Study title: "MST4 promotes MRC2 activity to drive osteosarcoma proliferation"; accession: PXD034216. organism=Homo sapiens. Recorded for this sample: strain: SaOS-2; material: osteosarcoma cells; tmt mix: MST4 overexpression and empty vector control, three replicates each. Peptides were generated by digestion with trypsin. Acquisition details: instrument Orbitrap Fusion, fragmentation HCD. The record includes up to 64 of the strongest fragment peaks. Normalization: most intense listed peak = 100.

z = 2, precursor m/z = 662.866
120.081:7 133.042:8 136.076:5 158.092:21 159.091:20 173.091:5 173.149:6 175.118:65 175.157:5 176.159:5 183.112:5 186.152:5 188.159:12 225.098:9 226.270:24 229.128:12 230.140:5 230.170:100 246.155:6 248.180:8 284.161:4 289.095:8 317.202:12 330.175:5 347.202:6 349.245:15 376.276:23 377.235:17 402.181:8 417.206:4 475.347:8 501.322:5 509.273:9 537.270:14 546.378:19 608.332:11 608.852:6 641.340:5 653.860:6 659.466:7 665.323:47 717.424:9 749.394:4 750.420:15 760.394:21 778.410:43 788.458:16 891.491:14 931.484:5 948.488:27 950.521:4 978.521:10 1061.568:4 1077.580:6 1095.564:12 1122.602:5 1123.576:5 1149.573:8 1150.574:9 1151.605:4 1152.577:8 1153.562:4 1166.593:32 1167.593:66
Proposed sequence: (tmt)-FC(cam)AGILSTAR - firm, 99%
Mods: a TMT 6/10/11-plex tag on the N-terminus and carbamidomethylation on C2; Calculated mass: 1323.7172 Da; Measured neutral mass: 1323.717 Da
Peak annotations: imm F = 120.081; imm C(cam) = 133.042; y1-17 = 158.092; TA internal = 173.091; y1 = 175.118; y2-17 = 229.128; tag ion = 230.170; y2 = 246.155; C(cam)AG internal = 289.095; y3-17 = 330.175; y3 = 347.202; a1 = 349.245; b1 = 377.235; C(cam)AGI internal = 402.181; y4-17 = 417.206; a2 = 509.273; b2 = 537.270; precursor-18(2+) = 653.860; b4 = 665.323; y7 = 717.424; b5-18 = 760.394; b5 = 778.410; y8 = 788.458; b6 = 891.491; y9 = 948.488; b7 = 978.521; b8-18 = 1061.568